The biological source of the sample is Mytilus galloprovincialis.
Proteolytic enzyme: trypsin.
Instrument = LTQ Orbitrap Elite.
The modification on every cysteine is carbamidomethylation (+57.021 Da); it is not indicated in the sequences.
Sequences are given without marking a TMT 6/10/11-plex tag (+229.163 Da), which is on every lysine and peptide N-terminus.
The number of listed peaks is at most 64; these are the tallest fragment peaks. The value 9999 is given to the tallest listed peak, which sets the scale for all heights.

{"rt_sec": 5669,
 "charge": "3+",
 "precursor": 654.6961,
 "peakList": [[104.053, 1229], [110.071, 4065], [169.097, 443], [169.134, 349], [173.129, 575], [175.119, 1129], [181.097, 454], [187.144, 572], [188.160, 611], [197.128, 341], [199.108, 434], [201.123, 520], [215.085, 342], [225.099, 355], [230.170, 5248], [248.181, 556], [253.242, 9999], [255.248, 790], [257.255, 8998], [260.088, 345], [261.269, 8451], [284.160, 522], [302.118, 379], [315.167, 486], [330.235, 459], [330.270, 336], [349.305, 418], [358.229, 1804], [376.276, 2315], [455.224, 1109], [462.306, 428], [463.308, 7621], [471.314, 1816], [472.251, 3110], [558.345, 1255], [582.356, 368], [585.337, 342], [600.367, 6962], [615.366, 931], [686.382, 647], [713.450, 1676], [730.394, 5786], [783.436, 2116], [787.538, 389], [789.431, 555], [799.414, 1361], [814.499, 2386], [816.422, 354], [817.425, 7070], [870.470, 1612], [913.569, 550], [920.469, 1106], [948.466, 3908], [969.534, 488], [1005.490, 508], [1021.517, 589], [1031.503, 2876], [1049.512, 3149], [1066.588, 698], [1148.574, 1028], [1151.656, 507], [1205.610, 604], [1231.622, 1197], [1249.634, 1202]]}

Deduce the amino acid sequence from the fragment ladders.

At charge 3+, a precursor m/z of 654.6961 gives a neutral mass of 1961.066 Da.

For the y series, read from the C-terminus and start from water plus a proton (19.018):
y1 376.276: +357.258 = K(+229.16)
y2 463.308: +87.032 = S
y3 600.367: +137.059 = H
y4 713.450: +113.083 = L/I
y5 814.499: +101.049 = T
y6 913.569: +99.070 = V
Going from the last y ion to the whole peptide (MH+): 1048.50 = a gap (residues unknown)

b ions in order from the N-terminus, measured from a proton (1.007):
b1 358.229: +357.222 = Q with the terminal +229.16
b2 471.314: +113.085 = L/I
b3 558.345: +87.031 = S
b4 615.366: +57.021 = G
b5 730.394: +115.028 = D
b6 817.425: +87.031 = S
b7 948.466: +131.041 = M
b8 1049.512: +101.046 = T
b9 1148.574: +99.062 = V
b10 1249.634: +101.060 = T

Match: QISGDSMTVTIHSK, calculated mass 1961.066 Da. The ladders do not distinguish L from I.

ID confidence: 99%
Fragment annotation: 104.053 = imm M | 110.071 = imm H | 173.129 = int. IS-CO | 201.123 = int. IS | 225.099 = int. HS | 230.170 = cleaved tag | 260.088 = int. SGD | 330.235 = a1+ | 358.229 = b1+ | 376.276 = y1+ | 463.308 = y2+ | 471.314 = b2+ | 558.345 = b3+ | 582.356 = y3-H2O+ | 600.367 = y3+ | 615.366 = b4+ | 713.450 = y4+ | 730.394 = b5+ | 789.431 = a6+ | 799.414 = b6-H2O+ | 814.499 = y5+ | 817.425 = b6+ | 913.569 = y6+ | 920.469 = a7+ | 948.466 = b7+ | 1021.517 = a8+ | 1031.503 = b8-H2O+ | 1049.512 = b8+ | 1148.574 = b9+ | 1231.622 = b10-H2O+ | 1249.634 = b10+